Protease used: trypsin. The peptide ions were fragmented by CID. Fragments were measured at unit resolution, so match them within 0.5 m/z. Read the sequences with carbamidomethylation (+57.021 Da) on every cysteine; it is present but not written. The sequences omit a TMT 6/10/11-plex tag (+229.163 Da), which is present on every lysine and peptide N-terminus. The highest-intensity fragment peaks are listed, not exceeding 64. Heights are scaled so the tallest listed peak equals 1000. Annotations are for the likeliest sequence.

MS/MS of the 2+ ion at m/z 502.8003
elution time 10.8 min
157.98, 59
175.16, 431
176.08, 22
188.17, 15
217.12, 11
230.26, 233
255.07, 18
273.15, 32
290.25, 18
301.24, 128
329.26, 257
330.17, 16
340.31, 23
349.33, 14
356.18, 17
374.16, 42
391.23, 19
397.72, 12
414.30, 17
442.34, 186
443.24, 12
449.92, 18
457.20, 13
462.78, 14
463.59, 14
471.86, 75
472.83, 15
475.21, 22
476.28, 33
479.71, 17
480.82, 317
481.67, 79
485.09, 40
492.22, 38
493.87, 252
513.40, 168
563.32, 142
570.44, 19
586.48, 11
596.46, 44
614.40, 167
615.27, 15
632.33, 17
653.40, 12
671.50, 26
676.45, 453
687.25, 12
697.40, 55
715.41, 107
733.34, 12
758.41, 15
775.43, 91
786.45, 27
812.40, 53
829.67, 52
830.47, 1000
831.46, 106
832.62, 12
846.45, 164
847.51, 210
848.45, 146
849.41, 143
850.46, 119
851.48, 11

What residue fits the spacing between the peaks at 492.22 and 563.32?
Between the peaks lies a gap of 71.10, matching alanine (A), for which the residue mass is 71.04.

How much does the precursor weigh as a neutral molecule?
(m/z − 1.00728) × 2 = 1003.586 Da.

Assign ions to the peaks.
175.16 -> y1 +R | 492.22 -> y4 +TTD | 563.32 -> y5 +A | 676.45 -> y6 +L | 329.26 -> b1 +V | 442.34 -> b2 +L | 513.40 -> b3 +A | 614.40 -> b4 +T | 715.41 -> b5 +T | 830.47 -> b6 +D | 374.16 -> y3-NH3 | 475.21 -> y4-NH3 | 596.46 -> b4-H2O | 697.40 -> b5-H2O | 812.40 -> b6-H2O | 301.24 -> a1 | 493.87 -> precursor-H2O^2+ | 443.24 -> b2 isotope | 615.27 -> b4 isotope | 831.46 -> b6 isotope

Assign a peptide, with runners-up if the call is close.
VLATTDR, probability 0.99

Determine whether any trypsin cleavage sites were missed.
No site was missed.

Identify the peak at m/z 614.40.
The peak at m/z 614.40 belongs to b4, i.e. the first 4 residues (VLAT), charge 1+.